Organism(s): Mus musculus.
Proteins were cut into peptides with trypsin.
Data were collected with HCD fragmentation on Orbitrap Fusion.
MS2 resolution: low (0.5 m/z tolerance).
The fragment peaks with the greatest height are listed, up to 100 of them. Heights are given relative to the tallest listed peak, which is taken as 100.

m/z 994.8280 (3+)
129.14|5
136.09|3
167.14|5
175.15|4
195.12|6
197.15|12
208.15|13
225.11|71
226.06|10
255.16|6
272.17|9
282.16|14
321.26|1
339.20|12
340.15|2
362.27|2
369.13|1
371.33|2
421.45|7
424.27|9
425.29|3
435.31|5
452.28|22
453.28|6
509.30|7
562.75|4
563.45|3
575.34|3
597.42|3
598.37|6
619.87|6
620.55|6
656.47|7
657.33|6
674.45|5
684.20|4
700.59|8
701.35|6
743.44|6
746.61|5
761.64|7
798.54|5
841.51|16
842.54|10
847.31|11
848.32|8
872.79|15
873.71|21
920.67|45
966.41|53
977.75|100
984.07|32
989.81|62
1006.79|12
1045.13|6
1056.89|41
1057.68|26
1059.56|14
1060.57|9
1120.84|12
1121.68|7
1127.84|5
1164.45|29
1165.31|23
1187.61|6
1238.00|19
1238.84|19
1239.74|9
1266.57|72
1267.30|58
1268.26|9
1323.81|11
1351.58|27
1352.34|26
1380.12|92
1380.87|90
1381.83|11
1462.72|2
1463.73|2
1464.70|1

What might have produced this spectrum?
SHGGLGFSKPRPVAESSTQSSSSIYYPR, probability 99%

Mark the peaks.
{"136.09": "Imm-Y", "175.15": "y1", "197.15": "a2", "225.11": "b2", "272.17": "y2", "282.16": "b3", "339.20": "b4", "424.27": "a5", "435.31": "y3", "452.28": "b5", "453.28": "b5 iso1", "509.30": "b6", "562.75": "b11²⁺", "598.37": "y4", "656.47": "b7", "743.44": "b8", "798.54": "y6", "872.79": "y16-H2O²⁺ or y16-NH3²⁺", "1056.89": "y19²⁺", "1059.56": "y9", "1060.57": "y9 iso1", "1120.84": "y20²⁺", "1164.45": "y21²⁺", "1187.61": "y10", "1238.00": "y22²⁺", "1266.57": "y23²⁺", "1351.58": "y25²⁺", "1380.12": "y26²⁺", "1462.72": "y13", "1463.73": "y13 iso1"}

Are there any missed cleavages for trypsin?
It has none.

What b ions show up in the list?
b2, b3, b4, b5, b6, b7, b8 and b11.